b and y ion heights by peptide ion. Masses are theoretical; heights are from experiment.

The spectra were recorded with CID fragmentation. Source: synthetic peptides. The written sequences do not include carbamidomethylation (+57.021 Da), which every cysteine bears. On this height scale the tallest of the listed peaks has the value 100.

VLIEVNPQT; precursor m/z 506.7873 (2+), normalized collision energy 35
{213.160, 16} b_2;
{326.244, 8} b_3;
{345.177, 36} y_3;
{455.286, 12} b_4;
{459.220, 76} y_4;
{554.355, 100} b_5;
{558.288, 4} y_5;
{668.398, 48} b_6;
{687.331, 8} y_6;
{800.415, 8} y_7;
{893.509, 28} b_8

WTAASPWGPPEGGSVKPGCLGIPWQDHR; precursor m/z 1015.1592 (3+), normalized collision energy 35
{312.178, 7} y_2;
{430.208, 1} b_4;
{517.241, 2} b_5;
{614.293, 1} b_6;
{718.349, 9} y_12^2;
{782.396, 8} y_13^2;
{800.373, 3} b_7;
{831.930, 2} y_14^2;
{838.395, 19} y_6;
{857.394, 4} b_8;
{875.446, 1} y_15^2;
{903.957, 2} y_16^2;
{932.468, 7} y_17^2;
{951.480, 4} y_7;
{954.447, 1} b_9;
{961.946, 3} b_19^2;
{996.989, 6} y_18^2;
{1045.516, 3} y_19^2;
{1046.999, 3} b_21^2;
{1051.500, 2} b_10;
{1094.042, 40} y_20^2;
{1103.541, 4} b_22^2;
{1121.585, 1} y_9;
{1122.553, 29} y_21^2;
{1180.542, 5} b_11;
{1215.592, 9} y_22^2;
{1237.564, 2} b_12;
{1245.107, 2} b_24^2;
{1264.119, 100} y_23^2;
{1294.585, 1} b_13;
{1307.635, 29} y_24^2;
{1338.637, 2} y_11;
{1343.153, 11} y_25^2;
{1366.650, 8} b_26^2;
{1378.672, 13} y_26^2;
{1429.196, 2} y_27^2;
{1435.179, 2} b_27^2;
{1435.690, 8} y_12;
{1480.686, 2} b_15;
{1608.781, 2} b_16

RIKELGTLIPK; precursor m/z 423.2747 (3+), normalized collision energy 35
{147.113, 14} y_1;
{199.647, 6} b_3^2;
{244.166, 100} y_2;
{264.169, 19} b_4^2;
{270.192, 19} b_2;
{320.711, 47} b_5^2;
{349.221, 11} b_6^2;
{357.250, 22} y_3;
{371.247, 17} y_7^2;
{398.287, 44} b_3;
{399.745, 19} b_7^2;
{456.287, 39} b_8^2;
{470.334, 22} y_4;
{499.816, 44} y_9^2;
{512.829, 83} b_9^2;
{527.330, 33} b_4;
{556.358, 17} y_10^2;
{561.356, 22} b_10^2;
{571.381, 22} y_5;
{628.403, 61} y_6;
{640.414, 11} b_5;
{697.436, 6} b_6;
{741.487, 11} y_7;
{798.483, 3} b_7;
{911.567, 8} b_8

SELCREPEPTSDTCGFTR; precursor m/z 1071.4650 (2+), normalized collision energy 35
{480.257, 3} y_4;
{640.287, 3} y_5;
{646.298, 12} b_5;
{741.335, 100} y_6;
{748.820, 5} y_13^2;
{775.340, 20} b_6;
{826.870, 5} y_14^2;
{856.362, 5} y_7;
{872.393, 2} b_7;
{906.886, 2} y_15^2;
{943.394, 4} y_8;
{963.428, 60} y_16^2;
{984.409, 3} b_17^2;
{1001.436, 52} b_8;
{1027.949, 3} y_17^2;
{1044.442, 3} y_9;
{1098.488, 2} b_9;
{1141.494, 49} y_10;
{1199.536, 2} b_10;
{1270.537, 2} y_11;
{1286.568, 2} b_11;
{1367.590, 48} y_12;
{1401.595, 87} b_12;
{1496.632, 8} y_13;
{1502.643, 2} b_13;
{1662.673, 1} b_14;
{1719.695, 1} b_15;
{1866.763, 2} b_16;
{1967.811, 2} b_17